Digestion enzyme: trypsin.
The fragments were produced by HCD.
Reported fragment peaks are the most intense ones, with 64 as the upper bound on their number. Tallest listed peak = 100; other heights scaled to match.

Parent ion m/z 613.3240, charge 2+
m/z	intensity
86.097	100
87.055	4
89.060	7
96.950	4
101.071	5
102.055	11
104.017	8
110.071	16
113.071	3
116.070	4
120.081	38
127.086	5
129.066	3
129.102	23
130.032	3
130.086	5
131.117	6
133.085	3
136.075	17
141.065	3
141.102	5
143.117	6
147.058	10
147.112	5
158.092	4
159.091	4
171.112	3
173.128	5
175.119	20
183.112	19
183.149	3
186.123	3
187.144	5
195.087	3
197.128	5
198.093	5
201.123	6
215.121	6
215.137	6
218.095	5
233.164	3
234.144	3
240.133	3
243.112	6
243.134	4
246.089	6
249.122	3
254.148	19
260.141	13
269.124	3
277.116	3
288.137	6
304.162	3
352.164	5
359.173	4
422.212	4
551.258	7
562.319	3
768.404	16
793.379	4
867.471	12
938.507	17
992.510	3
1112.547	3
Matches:
1. LC[+71.0371]AVGFFLER (strong)
Share of listed intensity explained: 52%
Cleavages seen: 6 of 9
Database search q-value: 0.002
Observed mass: 1224.633 Da
Order not shown by the fragments: G5-L8
Marked peaks:
Imm-L/I	86.097
Imm-E	102.055
Imm-F	120.081
int(AV-CO)	143.117
y1-NH3	158.092
int(AV)	171.112
y1	175.119
int(LE-CO)	215.137
int(C[+71.0371]A-CO)	218.095
int(LE)	243.134
int(C[+71.0371]A)	246.089
a2	260.141
b2	288.137
y2	304.162
int(GFF)	352.164
b3	359.173
y6	768.404
y7	867.471
y8	938.507
y9	1112.547